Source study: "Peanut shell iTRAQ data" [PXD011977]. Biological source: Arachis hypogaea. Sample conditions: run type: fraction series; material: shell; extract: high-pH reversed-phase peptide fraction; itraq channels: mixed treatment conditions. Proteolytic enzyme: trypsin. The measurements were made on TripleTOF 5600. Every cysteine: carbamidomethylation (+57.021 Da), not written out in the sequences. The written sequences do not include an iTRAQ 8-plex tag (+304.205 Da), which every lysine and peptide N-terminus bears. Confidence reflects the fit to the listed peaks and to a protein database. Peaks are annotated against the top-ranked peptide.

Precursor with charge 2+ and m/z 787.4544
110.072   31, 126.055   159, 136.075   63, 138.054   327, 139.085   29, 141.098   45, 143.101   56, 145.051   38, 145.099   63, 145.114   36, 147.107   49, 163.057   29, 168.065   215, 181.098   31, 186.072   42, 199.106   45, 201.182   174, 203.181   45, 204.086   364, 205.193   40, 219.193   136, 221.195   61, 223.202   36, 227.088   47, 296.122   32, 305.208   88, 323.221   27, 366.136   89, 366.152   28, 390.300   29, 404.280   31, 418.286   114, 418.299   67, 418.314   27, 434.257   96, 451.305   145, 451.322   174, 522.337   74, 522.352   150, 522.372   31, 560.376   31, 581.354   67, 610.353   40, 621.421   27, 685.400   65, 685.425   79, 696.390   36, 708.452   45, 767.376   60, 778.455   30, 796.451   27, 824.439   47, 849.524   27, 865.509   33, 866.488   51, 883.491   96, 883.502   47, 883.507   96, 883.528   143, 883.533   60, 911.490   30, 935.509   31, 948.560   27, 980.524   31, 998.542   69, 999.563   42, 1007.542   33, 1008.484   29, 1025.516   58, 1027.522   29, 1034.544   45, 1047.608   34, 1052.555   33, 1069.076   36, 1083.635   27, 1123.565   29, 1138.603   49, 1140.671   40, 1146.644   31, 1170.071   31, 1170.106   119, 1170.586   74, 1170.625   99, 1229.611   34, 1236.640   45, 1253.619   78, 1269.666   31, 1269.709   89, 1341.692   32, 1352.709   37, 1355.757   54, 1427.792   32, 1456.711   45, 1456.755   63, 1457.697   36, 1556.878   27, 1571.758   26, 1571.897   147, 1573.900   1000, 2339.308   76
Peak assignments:
| m/z | ion |
|---|---|
| 451.322 | y1 +K |
| 522.352 | y2 +A |
| 621.421 | y3 +V |
| 708.452 | y4 +S |
| 1083.635 | y7 +FEV |
| 1140.671 | y8 +G |
| 434.257 | b1 +E |
| 767.376 | b4 +GFE |
| 1052.555 | b7 +VSV |
| 1034.544 | b7-H2O |
| 610.353 | a3 |
| 778.455 | prec-H2O^2+ |
| 1573.900 | prec |
Best candidate: EGFEVSVAK
Estimated confidence: high
PTMs: only the fixed ones
Bond coverage: 7 of 8
Precursor neutral mass: 1572.894 Da
Order taken from the database: F3-E4